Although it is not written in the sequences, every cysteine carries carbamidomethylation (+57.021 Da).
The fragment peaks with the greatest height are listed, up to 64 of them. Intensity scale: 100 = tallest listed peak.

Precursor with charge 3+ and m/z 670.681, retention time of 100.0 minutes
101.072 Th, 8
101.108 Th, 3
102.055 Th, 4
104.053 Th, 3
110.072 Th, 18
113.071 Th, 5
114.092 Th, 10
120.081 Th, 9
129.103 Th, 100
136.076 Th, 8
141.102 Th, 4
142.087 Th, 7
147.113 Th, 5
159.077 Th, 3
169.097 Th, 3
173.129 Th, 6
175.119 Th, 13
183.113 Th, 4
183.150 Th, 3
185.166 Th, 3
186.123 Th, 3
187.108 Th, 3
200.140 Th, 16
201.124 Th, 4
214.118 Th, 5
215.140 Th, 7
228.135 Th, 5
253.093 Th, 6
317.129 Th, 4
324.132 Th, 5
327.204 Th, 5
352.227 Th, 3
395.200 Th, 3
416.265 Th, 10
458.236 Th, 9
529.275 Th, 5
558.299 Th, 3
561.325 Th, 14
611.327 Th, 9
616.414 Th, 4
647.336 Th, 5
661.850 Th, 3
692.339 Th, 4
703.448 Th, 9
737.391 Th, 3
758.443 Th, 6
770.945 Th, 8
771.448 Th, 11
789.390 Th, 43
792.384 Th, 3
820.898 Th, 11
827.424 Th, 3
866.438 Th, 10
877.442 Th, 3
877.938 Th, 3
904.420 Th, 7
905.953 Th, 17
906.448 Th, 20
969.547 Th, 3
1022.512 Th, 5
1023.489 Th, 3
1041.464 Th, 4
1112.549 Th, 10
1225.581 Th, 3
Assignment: AKGLGMQVIAHDPYAPADR [99%]
Modified residues: none
Bond coverage: 11 of 18
Protein's organism: Marchantia polymorpha
Stretches of unproven order: A1-K2, M6-A10, P16-D18
Peak identities:
101.072 Th, 8 <immonium Q>
101.108 Th, 3 <immonium K>
102.055 Th, 4 <?>
104.053 Th, 3 <immonium M>
110.072 Th, 18 <immonium H>
113.071 Th, 5 <?>
114.092 Th, 10 <?>
120.081 Th, 9 <b3-H2O^2+>
129.103 Th, 100 <?>
136.076 Th, 8 <immonium Y>
141.102 Th, 4 <?>
142.087 Th, 7 <?>
147.113 Th, 5 <?>
159.077 Th, 3 <?>
169.097 Th, 3 <?>
173.129 Th, 6 <?>
175.119 Th, 13 <y1>
183.113 Th, 4 <b2-NH3>
183.150 Th, 3 <?>
185.166 Th, 3 <?>
186.123 Th, 3 <?>
187.108 Th, 3 <?>
200.140 Th, 16 <b2>
201.124 Th, 4 <?>
214.118 Th, 5 <?>
215.140 Th, 7 <?>
228.135 Th, 5 <GLG internal>
253.093 Th, 6 <?>
317.129 Th, 4 <GMQ internal>
324.132 Th, 5 <AHD internal>
327.204 Th, 5 <?>
352.227 Th, 3 <?>
395.200 Th, 3 <y7^2+>
416.265 Th, 10 <?>
458.236 Th, 9 <y4>
529.275 Th, 5 <y5>
558.299 Th, 3 <?>
561.325 Th, 14 <?>
611.327 Th, 9 <b12^2+>
616.414 Th, 4 <?>
647.336 Th, 5 <?>
661.850 Th, 3 <?>
692.339 Th, 4 <y6>
703.448 Th, 9 <?>
737.391 Th, 3 <?>
758.443 Th, 6 <?>
770.945 Th, 8 <?>
771.448 Th, 11 <?>
789.390 Th, 43 <y7>
792.384 Th, 3 <y14^2+>
820.898 Th, 11 <y15^2+>
827.424 Th, 3 <?>
866.438 Th, 10 <?>
877.442 Th, 3 <y16^2+>
877.938 Th, 3 <y16^2+ 13C>
904.420 Th, 7 <y8>
905.953 Th, 17 <y17^2+>
906.448 Th, 20 <y17^2+ 13C>
969.547 Th, 3 <b10>
1022.512 Th, 5 <?>
1023.489 Th, 3 <?>
1041.464 Th, 4 <?>
1112.549 Th, 10 <?>
1225.581 Th, 3 <?>

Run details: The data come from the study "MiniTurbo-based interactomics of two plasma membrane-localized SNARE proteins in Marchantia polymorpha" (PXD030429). The sample is from Marchantia polymorpha. Cleavage enzyme: trypsin. The spectra come from Q Exactive, and fragmentation was by HCD.